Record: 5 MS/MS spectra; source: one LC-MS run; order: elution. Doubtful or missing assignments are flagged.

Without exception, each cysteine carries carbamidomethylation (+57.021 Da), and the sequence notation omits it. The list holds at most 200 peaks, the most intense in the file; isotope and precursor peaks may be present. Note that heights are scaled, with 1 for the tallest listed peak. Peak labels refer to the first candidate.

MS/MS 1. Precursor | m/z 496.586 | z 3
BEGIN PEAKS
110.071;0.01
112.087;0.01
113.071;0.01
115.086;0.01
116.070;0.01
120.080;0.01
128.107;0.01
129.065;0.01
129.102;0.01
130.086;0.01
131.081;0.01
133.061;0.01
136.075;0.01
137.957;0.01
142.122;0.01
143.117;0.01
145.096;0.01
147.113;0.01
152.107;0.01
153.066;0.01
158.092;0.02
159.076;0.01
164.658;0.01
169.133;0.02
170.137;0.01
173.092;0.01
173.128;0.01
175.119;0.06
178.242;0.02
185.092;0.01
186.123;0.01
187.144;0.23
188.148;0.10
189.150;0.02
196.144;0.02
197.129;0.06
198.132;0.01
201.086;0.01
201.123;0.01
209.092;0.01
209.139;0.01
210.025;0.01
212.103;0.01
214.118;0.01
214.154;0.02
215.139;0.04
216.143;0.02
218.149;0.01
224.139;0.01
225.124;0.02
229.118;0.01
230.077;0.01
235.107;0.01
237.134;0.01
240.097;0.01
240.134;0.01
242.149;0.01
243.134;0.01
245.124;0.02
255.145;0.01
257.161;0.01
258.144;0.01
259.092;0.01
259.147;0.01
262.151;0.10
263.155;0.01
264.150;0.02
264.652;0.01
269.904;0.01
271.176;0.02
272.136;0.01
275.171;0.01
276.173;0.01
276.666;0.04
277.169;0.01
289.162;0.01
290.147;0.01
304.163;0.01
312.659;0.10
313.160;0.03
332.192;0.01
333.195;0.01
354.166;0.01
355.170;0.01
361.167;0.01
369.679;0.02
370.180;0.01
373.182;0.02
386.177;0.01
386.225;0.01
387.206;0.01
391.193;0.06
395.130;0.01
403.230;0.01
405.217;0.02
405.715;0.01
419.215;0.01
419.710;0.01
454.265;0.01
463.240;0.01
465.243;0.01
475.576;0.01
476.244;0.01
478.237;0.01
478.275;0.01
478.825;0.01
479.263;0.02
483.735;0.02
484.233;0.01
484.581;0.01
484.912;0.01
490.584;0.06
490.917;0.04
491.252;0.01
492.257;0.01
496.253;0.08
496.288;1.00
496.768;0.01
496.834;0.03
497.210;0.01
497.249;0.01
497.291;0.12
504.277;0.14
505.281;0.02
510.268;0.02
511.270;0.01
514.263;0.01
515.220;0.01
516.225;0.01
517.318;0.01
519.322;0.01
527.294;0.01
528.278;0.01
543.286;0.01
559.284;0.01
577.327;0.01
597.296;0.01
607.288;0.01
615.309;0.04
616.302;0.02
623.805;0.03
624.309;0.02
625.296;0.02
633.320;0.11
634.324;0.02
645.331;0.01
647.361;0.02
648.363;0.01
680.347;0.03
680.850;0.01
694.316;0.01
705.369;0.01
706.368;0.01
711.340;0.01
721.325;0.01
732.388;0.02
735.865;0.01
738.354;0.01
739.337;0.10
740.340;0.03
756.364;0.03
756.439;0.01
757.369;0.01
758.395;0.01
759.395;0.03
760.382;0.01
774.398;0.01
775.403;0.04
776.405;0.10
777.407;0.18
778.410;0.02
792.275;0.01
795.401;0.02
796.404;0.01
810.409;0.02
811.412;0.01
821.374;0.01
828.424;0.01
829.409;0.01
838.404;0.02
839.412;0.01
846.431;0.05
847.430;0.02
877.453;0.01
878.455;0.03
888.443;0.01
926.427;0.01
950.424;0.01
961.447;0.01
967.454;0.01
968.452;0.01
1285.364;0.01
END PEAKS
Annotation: 112.087 is imm. R-NH3 | 158.092 is y1-NH3+ | 175.119 is y1+ | 214.154 is a2+ | 224.139 is b2-H2O+ | 225.124 is b2-NH3+ | 242.149 is b2+ | 245.124 is y2-NH3+ | 255.145 is b4-H2O++ | 262.151 is y2+ | 263.155 is y2+ M+1 | 264.150 is b4++ | 264.652 is b4++ M+1 | 354.166 is b3-NH3+ | 373.182 is y3-H2O+ | 391.193 is y3+ | 419.215 is b7-H2O++ | 419.710 is b7-NH3++ | 483.735 is b8-H2O++ | 484.233 is b8-H2O++ M+1 | 490.584 is prec-H2O+++ | 490.917 is prec-H2O+++ M+1 | 491.252 is prec-H2O+++ M+2 | 504.277 is y4+ | 505.281 is y4+ M+1 | 510.268 is b4-NH3+ | 511.270 is b4-NH3+ M+1 | 527.294 is b4+ | 559.284 is y9++ | 615.309 is y5-H2O+ | 623.805 is y10++ | 624.309 is y10++ M+1 | 633.320 is y5+ | 634.324 is y5+ M+1 | 680.347 is y11++ | 680.850 is y11++ M+1 | 838.404 is b7-NH3+ | 839.412 is b7-NH3+ M+1 | 967.454 is b8-NH3+ | 968.452 is b8-NH3+ M+1
Possible peptides:
  QLERE(+14.02)NAELESR: fairly high
Modified residues: methylation on E5; Explained intensity: 23%

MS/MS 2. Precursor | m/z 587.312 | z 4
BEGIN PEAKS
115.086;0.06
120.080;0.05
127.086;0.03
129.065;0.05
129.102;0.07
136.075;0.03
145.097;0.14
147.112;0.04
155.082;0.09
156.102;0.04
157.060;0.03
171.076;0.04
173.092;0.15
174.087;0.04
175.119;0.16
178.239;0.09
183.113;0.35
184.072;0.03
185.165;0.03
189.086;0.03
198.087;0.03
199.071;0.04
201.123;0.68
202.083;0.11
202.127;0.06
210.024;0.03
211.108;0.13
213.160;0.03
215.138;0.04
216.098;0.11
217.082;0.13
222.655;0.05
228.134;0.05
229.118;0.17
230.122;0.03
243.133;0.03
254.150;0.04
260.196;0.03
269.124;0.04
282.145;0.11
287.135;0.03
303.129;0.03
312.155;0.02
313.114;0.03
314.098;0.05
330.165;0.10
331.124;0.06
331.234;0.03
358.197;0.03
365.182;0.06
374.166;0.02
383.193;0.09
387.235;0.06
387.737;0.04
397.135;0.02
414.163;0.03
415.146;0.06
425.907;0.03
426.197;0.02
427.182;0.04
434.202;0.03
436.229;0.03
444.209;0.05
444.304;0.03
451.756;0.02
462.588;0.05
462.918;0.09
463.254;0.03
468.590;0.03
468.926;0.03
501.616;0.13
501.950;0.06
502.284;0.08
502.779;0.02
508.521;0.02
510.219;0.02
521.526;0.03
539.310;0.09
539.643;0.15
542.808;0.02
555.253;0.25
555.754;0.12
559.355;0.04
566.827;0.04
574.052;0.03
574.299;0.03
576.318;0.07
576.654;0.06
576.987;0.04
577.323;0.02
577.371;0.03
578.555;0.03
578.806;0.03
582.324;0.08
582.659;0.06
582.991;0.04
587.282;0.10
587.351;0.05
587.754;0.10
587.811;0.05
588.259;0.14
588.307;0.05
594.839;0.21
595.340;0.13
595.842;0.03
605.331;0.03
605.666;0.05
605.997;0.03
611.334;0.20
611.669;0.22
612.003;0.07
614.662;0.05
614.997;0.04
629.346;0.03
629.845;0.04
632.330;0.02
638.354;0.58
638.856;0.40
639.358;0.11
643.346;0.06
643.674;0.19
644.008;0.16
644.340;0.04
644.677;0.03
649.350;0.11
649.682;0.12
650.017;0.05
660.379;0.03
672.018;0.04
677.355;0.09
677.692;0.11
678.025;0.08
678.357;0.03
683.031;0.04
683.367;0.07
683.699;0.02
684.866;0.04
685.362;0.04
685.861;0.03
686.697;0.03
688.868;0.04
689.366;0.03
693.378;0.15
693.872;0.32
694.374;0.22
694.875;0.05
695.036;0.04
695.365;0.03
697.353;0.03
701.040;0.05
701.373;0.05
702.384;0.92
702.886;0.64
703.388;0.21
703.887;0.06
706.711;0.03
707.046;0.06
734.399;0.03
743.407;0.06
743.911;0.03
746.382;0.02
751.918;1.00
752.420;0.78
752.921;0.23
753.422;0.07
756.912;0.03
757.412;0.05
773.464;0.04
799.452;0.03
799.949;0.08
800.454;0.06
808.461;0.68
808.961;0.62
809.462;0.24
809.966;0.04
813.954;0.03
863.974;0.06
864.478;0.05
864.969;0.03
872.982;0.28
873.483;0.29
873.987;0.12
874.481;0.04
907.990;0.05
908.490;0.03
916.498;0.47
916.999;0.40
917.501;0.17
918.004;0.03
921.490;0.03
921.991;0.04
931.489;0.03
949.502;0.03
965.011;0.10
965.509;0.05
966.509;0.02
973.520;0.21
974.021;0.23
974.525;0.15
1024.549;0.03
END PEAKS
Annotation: 145.097 is int AT-CO | 155.082 is int AT-H2O | 173.092 is int AT | 174.087 is int NS-CO | 175.119 is y1+ | 184.072 is int NS-H2O | 185.165 is int LV-CO | 189.086 is int SE-CO | 198.087 is int TN-H2O | 199.071 is int SE-H2O | 201.123 is a2+ | 202.083 is int NS | 202.127 is a2+ M+1 | 211.108 is b2-H2O+ | 213.160 is int LV | 215.138 is int EL-CO | 216.098 is int TN | 217.082 is int SE | 222.655 is y3++ | 228.134 is int VQ | 229.118 is b2+ | 230.122 is b2+ M+1 | 243.133 is int EL | 269.124 is int ATN-H2O | 282.145 is b3-H2O+ | 287.135 is int ATN | 303.129 is int TNS | 312.155 is int SEL-H2O | 313.114 is int NSE-H2O | 330.165 is int SEL | 331.124 is int NSE | 374.166 is int ATNS | 383.193 is b4-H2O+ | 387.235 is y6++ | 387.737 is y6++ M+1 | 425.907 is y11+++ | 444.209 is int NSEL | 444.304 is y3+ | 468.590 is y12+++ | 468.926 is y12+++ M+1 | 501.616 is y13+++ | 501.950 is y13+++ M+1 | 502.284 is y8++ | 539.310 is y14+++ | 539.643 is y14+++ M+1 | 582.324 is y15+++ | 582.659 is y15+++ M+1 | 582.991 is y15+++ M+2 | 594.839 is y10++ | 595.340 is y10++ M+1 | 595.842 is y10++ M+2 | 611.334 is y16+++ | 611.669 is y16+++ M+1 | 612.003 is y16+++ M+2 | 629.346 is y11-H2O++ | 629.845 is y11-NH3++ | 638.354 is y11++ | 638.856 is y11++ M+1 | 639.358 is y11++ M+2 | 643.346 is y5-NH3+ | 649.350 is y17+++ | 649.682 is y17+++ M+1 | 650.017 is y17+++ M+2 | 660.379 is y5+ | 683.031 is y18+++ | 683.367 is y18+++ M+1 | 683.699 is y18+++ M+2 | 693.378 is y12-H2O++ | 693.872 is y12-NH3++ | 694.374 is y12-NH3++ M+1 | 694.875 is y12-NH3++ M+2 | 702.384 is y12++ | 702.886 is y12++ M+1 | 703.388 is y12++ M+2 | 703.887 is y12++ M+3 | 706.711 is y19+++ | 707.046 is y19+++ M+1 | 743.407 is y13-NH3++ | 743.911 is y13-NH3++ M+1 | 751.918 is y13++ | 752.420 is y13++ M+1 | 752.921 is y13++ M+2 | 753.422 is y13++ M+3 | 773.464 is y6+ | 799.452 is y14-H2O++ | 799.949 is y14-NH3++ | 800.454 is y14-NH3++ M+1 | 808.461 is y14++ | 808.961 is y14++ M+1 | 809.462 is y14++ M+2 | 809.966 is y14++ M+3 | 863.974 is y15-H2O++ | 864.478 is y15-H2O++ M+1 | 872.982 is y15++ | 873.483 is y15++ M+1 | 873.987 is y15++ M+2 | 874.481 is y15++ M+3 | 907.990 is y16-NH3++ | 908.490 is y16-NH3++ M+1 | 916.498 is y16++ | 916.999 is y16++ M+1 | 917.501 is y16++ M+2 | 918.004 is y16++ M+3 | 965.011 is y17-NH3++ | 965.509 is y17-NH3++ M+1 | 973.520 is y17++ | 974.021 is y17++ M+1 | 974.525 is y17++ M+2
Possible peptides:
  EVATNSELVQSGKSE(+14.02)ISELRR: fairly high
Modified residues: methylation on E15; Explained intensity: 77%

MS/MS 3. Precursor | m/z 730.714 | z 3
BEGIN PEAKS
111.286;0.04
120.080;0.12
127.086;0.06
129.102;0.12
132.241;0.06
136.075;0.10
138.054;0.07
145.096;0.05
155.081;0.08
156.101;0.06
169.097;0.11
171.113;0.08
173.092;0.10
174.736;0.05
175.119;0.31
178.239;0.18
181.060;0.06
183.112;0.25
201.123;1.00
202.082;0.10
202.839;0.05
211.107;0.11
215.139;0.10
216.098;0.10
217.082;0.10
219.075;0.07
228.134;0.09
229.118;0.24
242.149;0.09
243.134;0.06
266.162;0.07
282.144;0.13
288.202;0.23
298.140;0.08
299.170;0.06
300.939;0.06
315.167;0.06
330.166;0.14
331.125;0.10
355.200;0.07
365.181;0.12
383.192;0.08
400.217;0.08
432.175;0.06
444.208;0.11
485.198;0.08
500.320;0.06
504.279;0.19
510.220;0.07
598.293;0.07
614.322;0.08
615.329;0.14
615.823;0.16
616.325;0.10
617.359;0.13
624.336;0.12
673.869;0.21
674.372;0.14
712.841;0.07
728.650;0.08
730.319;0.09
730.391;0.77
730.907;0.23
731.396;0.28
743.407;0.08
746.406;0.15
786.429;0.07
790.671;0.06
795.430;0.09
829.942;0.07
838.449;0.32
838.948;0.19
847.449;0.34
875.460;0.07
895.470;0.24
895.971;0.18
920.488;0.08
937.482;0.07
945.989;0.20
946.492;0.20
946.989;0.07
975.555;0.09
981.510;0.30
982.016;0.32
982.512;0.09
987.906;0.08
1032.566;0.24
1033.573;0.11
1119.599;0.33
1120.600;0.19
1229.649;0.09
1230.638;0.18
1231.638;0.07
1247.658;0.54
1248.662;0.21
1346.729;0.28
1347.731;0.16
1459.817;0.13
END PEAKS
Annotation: 145.096 is int AT-CO | 155.081 is int AT-H2O | 171.113 is int VA | 173.092 is int AT | 175.119 is y1+ | 201.123 is a2+ | 202.082 is int NS | 211.107 is b2-H2O+ | 215.139 is int EL-CO | 216.098 is int TN | 217.082 is int SE | 228.134 is int VQ | 229.118 is b2+ | 243.134 is int EL | 282.144 is b3-H2O+ | 288.202 is y2+ | 315.167 is int VQS | 330.166 is int SEL | 331.125 is int NSE | 383.192 is b4-H2O+ | 400.217 is y3-NH3+ | 432.175 is int TNSE | 444.208 is int NSEL | 504.279 is y4+ | 615.329 is y11-H2O++ | 615.823 is y11-NH3++ | 616.325 is y11-NH3++ M+1 | 617.359 is y5+ | 624.336 is y11++ | 673.869 is y12++ | 674.372 is y12++ M+1 | 786.429 is y14-NH3++ | 829.942 is y15-NH3++ | 838.449 is y15++ | 838.948 is y15++ M+1 | 847.449 is y7+ | 895.470 is y16++ | 895.971 is y16++ M+1 | 937.482 is y17-NH3++ | 945.989 is y17++ | 946.492 is y17++ M+1 | 946.989 is y17++ M+2 | 975.555 is y8+ | 981.510 is y18++ | 982.016 is y18++ M+1 | 982.512 is y18++ M+2 | 1032.566 is y9+ | 1033.573 is y9+ M+1 | 1119.599 is y10+ | 1120.600 is y10+ M+1 | 1229.649 is y11-H2O+ | 1230.638 is y11-NH3+ | 1231.638 is y11-NH3+ M+1 | 1247.658 is y11+ | 1248.662 is y11+ M+1 | 1346.729 is y12+ | 1347.731 is y12+ M+1 | 1459.817 is y13+
Possible peptides:
  EVATNSELVQSGKSE(+14.02)ISELR: low
  EVATNSELVQSGK(+14.02)SEISELR: very low
Localization is not certain.

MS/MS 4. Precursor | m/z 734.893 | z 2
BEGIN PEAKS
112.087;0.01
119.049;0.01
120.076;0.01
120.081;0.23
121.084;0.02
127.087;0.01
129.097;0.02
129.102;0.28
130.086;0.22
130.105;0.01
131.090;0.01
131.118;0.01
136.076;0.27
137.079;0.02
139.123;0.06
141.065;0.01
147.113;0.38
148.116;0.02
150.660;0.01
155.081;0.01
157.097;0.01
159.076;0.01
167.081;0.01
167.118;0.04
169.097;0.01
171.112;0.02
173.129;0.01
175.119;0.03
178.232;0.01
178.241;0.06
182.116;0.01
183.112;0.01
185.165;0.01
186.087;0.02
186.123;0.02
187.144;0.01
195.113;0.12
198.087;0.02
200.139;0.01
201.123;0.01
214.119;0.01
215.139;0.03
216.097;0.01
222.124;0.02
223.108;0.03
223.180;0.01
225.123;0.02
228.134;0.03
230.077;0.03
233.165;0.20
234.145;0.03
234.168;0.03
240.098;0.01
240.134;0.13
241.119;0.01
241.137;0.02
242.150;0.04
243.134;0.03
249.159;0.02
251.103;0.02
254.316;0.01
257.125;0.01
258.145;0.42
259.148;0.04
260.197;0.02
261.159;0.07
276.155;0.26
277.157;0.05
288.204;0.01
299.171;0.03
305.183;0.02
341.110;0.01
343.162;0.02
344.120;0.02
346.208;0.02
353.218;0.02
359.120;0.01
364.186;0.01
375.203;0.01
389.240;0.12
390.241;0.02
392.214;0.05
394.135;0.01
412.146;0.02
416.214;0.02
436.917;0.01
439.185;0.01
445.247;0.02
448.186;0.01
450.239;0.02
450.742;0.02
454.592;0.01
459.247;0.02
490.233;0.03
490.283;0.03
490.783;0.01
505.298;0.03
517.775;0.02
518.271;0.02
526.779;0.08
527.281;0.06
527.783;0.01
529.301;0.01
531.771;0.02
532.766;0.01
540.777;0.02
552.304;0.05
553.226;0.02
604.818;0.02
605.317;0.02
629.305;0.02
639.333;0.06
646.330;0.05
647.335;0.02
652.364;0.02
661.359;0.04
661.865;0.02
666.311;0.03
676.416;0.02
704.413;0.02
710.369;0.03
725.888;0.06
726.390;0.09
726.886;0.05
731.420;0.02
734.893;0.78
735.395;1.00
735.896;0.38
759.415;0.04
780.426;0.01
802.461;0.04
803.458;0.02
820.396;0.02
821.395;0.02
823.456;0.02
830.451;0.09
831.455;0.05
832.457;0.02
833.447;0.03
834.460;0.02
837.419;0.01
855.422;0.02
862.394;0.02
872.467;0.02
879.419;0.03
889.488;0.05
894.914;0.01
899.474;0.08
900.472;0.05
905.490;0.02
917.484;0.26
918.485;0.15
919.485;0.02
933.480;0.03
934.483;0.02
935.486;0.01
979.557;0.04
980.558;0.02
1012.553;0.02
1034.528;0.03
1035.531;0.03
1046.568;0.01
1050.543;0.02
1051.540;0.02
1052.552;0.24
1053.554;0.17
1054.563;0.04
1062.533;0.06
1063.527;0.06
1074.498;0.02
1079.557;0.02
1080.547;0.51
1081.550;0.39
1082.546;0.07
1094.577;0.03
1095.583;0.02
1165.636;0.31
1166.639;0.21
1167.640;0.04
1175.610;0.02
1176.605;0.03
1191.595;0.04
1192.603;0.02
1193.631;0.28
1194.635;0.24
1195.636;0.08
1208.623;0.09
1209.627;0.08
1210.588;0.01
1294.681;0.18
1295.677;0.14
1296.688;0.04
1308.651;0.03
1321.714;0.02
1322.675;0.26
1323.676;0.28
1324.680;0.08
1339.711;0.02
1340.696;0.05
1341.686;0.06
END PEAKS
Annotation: 112.087 is imm. R-NH3 | 120.081 is imm. F | 121.084 is imm. F M+1 | 129.102 is y1-H2O+ | 130.086 is y1-NH3+ | 130.105 is y1-H2O+ M+1 | 131.090 is y1-NH3+ M+1 | 136.076 is imm. Y | 137.079 is imm. Y M+1 | 141.065 is int AS-H2O | 147.113 is y1+ | 148.116 is y1+ M+1 | 159.076 is int AS | 200.139 is int LN-CO | 215.139 is int LE-CO | 223.108 is int SY-CO | 225.123 is int LE-H2O | 228.134 is int LN | 230.077 is int ND | 233.165 is a2+ | 234.168 is a2+ M+1 | 243.134 is int LE | 249.159 is int YL-CO | 251.103 is int SY | 258.145 is y2-H2O+ | 259.148 is y2-H2O+ M+1 | 261.159 is b2+ | 276.155 is y2+ | 277.157 is int YL | 343.162 is int LND | 364.186 is int SYL | 375.203 is b3+ | 389.240 is y3+ | 390.241 is y3+ M+1 | 450.239 is b8-H2O++ | 450.742 is b8-H2O++ M+1 | 459.247 is b8++ | 490.233 is b4+ | 490.283 is y8++ | 490.783 is y8++ M+1 | 531.771 is b9-H2O++ | 540.777 is b9++ | 552.304 is y4+ | 604.818 is y10++ | 605.317 is y10++ M+1 | 629.305 is b5-NH3+ | 639.333 is y5+ | 646.330 is b5+ | 647.335 is b5+ M+1 | 661.359 is y11++ | 661.865 is y11++ M+1 | 710.369 is y6+ | 725.888 is prec-H2O++ | 726.390 is prec-H2O++ M+1 | 726.886 is prec-H2O++ M+2 | 731.420 is a6+ | 734.893 is prec++ | 735.395 is prec++ M+1 | 735.896 is prec++ M+2 | 759.415 is b6+ | 802.461 is a7+ | 803.458 is a7+ M+1 | 823.456 is y7+ | 830.451 is b7+ | 831.455 is b7+ M+1 | 832.457 is b7+ M+2 | 889.488 is a8+ | 899.474 is b8-H2O+ | 900.472 is b8-H2O+ M+1 | 917.484 is b8+ | 918.485 is b8+ M+1 | 919.485 is b8+ M+2 | 979.557 is y8+ | 980.558 is y8+ M+1 | 1052.552 is a9+ | 1053.554 is a9+ M+1 | 1054.563 is a9+ M+2 | 1062.533 is b9-H2O+ | 1063.527 is b9-H2O+ M+1 | 1080.547 is b9+ | 1081.550 is b9+ M+1 | 1082.546 is b9+ M+2 | 1094.577 is y9+ | 1095.583 is y9+ M+1 | 1165.636 is a10+ | 1166.639 is a10+ M+1 | 1167.640 is a10+ M+2 | 1176.605 is b10-NH3+ | 1191.595 is y10-NH3+ | 1192.603 is y10-NH3+ M+1 | 1193.631 is b10+ | 1194.635 is b10+ M+1 | 1195.636 is b10+ M+2 | 1208.623 is y10+ | 1209.627 is y10+ M+1 | 1294.681 is a11+ | 1295.677 is a11+ M+1 | 1296.688 is a11+ M+2 | 1321.714 is y11+ | 1322.675 is b11+ | 1323.676 is b11+ M+1 | 1324.680 is b11+ M+2
Possible peptides:
  FLNDRLASYLEK: high
Modified residues: none; Explained intensity: 82%

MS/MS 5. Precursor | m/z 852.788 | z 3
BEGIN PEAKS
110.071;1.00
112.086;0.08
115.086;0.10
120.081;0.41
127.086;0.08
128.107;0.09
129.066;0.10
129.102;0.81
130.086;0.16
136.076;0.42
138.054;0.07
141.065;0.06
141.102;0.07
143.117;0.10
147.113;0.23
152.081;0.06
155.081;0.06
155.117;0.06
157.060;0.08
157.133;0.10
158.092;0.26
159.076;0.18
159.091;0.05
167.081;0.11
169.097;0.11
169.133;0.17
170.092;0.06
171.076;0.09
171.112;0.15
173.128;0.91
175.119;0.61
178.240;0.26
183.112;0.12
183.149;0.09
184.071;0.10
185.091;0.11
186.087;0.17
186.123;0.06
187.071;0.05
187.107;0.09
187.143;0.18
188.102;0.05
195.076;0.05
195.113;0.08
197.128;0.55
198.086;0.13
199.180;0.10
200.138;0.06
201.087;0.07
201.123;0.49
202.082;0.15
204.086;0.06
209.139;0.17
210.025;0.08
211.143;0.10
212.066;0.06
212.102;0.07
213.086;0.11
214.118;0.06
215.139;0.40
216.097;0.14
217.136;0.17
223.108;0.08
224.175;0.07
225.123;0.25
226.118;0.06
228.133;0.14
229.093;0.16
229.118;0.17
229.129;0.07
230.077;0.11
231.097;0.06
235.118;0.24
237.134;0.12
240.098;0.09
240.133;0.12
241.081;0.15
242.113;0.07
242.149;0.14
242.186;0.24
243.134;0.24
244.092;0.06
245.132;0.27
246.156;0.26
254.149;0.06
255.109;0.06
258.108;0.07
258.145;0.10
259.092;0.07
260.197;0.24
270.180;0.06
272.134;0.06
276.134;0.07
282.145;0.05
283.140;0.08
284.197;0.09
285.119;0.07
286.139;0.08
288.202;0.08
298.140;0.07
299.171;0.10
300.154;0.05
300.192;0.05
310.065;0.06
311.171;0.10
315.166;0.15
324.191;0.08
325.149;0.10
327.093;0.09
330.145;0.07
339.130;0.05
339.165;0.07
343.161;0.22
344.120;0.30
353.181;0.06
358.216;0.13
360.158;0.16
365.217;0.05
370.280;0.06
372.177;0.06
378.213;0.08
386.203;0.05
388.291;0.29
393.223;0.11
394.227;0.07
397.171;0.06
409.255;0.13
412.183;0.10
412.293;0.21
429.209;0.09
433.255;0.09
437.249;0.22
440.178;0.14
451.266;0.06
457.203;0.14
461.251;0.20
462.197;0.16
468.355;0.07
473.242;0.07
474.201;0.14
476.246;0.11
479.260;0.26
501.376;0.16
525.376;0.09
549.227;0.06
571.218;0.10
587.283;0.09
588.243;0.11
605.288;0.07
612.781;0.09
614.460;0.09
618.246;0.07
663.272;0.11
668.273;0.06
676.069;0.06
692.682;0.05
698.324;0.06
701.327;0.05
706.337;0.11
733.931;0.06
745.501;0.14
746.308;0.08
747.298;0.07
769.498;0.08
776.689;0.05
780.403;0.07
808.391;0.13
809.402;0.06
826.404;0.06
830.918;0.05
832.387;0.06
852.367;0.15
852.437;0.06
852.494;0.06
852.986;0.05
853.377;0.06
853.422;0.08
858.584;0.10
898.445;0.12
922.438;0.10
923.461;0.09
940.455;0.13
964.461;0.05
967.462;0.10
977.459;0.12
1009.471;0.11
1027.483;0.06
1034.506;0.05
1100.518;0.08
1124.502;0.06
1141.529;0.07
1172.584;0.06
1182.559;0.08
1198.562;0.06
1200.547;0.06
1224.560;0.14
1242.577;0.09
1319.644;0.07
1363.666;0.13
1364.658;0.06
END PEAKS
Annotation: 110.071 is imm. H | 129.102 is y1-H2O+ | 130.086 is y1-NH3+ | 136.076 is imm. Y | 147.113 is y1+ | 215.139 is a2+ | 225.123 is b2-H2O+ | 240.133 is b4++ | 242.186 is y2-H2O+ | 243.134 is b2+ | 260.197 is y2+ | 324.191 is b3-H2O+ | 343.161 is int NDI | 344.120 is int NND | 358.216 is int IML | 360.158 is int DIM | 370.280 is y3-H2O+ | 388.291 is y3+ | 451.266 is a4+ | 457.203 is int LNND | 461.251 is b4-H2O+ | 462.197 is int PSYN | 468.355 is int LIKL | 473.242 is int DIML | 474.201 is int NDIM | 479.260 is b4+ | 501.376 is y4+ | 549.227 is int PSYNS | 612.781 is b11-H2O++ | 614.460 is y5+ | 663.272 is int PSYNSN | 745.501 is y6+ | 808.391 is b7-H2O+ | 809.402 is b7-H2O+ M+1 | 826.404 is b7+ | 858.584 is y7+ | 922.438 is b8-H2O+ | 940.455 is b8+ | 1009.471 is b9-H2O+ | 1027.483 is b9+ | 1124.502 is b10-NH3+ | 1141.529 is b10+ | 1224.560 is b11-H2O+ | 1242.577 is b11+
Possible peptides:
  (+42.01)-SIVHPSYNSNTLNNDIMLIKLK: medium

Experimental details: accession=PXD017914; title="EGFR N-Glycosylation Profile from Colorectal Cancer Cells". The material is from Homo sapiens. Recorded for this sample: material: EGFR immunoprecipitate from colorectal cancer cells (in-gel digest); extract: EGFR immunoprecipitation, ~170 kDa gel band. Peptides were generated by digestion with trypsin. Mass spectrometer: Orbitrap Fusion. Fragmentation method: HCD.